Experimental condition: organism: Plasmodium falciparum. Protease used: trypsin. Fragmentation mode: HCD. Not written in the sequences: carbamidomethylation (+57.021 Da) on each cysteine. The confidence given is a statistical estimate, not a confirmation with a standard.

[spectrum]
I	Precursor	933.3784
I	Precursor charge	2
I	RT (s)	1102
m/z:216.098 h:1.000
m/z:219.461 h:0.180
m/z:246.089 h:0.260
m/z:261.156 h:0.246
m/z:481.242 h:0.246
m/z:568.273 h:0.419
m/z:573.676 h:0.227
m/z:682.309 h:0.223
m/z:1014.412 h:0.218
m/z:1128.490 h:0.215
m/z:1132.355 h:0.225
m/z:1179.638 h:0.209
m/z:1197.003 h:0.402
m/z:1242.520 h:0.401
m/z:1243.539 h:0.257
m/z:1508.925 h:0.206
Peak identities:
b2	216.098
internal NM	246.089
y2	261.156
y4	481.242
y5	568.273
y6	682.309
y9	1014.412
y10	1128.490
y11	1242.520
y11 13C	1243.539
Sequence: TNMNYNNSNMNSGYNK 99%
Mods: none; Formula: C74H112N24O29S2; Theoretical neutral mass: 1864.7468 Da; Observed mass: 1864.742 Da